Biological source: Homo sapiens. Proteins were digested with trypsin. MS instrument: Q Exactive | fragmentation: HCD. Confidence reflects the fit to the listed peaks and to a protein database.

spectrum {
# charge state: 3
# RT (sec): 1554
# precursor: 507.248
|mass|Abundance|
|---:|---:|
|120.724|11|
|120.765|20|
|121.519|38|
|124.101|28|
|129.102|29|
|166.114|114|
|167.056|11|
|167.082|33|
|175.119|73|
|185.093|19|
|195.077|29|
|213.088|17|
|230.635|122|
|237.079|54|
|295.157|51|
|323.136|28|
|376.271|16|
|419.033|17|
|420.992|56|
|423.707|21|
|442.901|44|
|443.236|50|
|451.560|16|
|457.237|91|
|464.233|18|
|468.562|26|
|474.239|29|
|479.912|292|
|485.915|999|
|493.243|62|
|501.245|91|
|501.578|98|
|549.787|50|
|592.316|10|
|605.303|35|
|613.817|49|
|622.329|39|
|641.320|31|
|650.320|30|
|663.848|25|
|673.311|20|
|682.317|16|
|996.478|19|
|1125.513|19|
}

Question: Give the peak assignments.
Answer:
* 485.915 = precursor-CH4SO+++
* 230.635 = y3++
* 166.114 = y2++
* 501.578 = precursor-H2O+++ 13C
* 501.245 = precursor-H2O+++
* 175.119 = y1
* 493.243 = y7-NH3++
* 295.157 = y4++
* 443.236 = y3-NH3
* 549.787 = y8-NH3++
* 613.817 = y9-NH3++
* 622.329 = y9++
* 423.707 = y6++
* 673.311 = b10++
* 1125.513 = b9-CH4SO
* 996.478 = b8-CH4SO
* 464.233 = y10+++
* 213.088 = b2-CH4SO

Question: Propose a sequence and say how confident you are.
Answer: EM[+15.9949]QLRQEEERR (0.99)